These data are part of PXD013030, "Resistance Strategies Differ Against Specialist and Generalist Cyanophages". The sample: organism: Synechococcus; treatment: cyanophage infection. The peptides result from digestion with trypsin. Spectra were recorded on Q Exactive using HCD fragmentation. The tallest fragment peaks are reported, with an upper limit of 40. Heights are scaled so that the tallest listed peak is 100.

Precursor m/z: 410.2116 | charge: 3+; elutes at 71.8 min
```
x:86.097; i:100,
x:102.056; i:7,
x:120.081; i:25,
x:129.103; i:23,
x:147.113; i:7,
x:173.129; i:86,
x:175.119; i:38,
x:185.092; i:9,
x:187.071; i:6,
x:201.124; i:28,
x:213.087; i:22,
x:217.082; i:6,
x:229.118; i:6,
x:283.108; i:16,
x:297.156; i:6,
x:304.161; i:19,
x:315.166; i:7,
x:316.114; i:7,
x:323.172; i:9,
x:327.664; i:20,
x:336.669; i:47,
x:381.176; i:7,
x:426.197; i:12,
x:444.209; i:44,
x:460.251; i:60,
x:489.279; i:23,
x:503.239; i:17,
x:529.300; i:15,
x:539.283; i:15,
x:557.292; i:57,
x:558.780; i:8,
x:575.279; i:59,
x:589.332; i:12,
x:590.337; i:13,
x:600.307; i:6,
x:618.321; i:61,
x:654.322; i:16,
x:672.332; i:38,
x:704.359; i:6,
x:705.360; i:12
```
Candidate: KGEELPDGVER
Chance of being right: 0.99
Monoisotopic mass: 1227.6095 Da | Error: +2.8 ppm | Neutral mass: 1227.613 Da | Stretches of unproven order: K1-E3, G8-V9
Annotated peaks: {"immonium L/I": 86.097, "y4+": 460.251, "y5+": 575.279, "b5+": 557.292, "y6++": 336.669, "b4+": 444.209, "y1+": 175.119, "y6+": 672.332, "VE-CO internal": 201.124, "PD internal": 213.087, "y6-H2O++": 327.664, "y2+": 304.161, "y6-H2O+": 654.322, "a5+": 529.300, "b5-H2O+": 539.283, "b4-H2O+": 426.197, "PD-CO internal": 185.092, "GEE internal": 316.114, "b3+": 315.166, "immonium E": 102.056, "VE internal": 229.118, "GE internal": 187.071, "b3-H2O+": 297.156}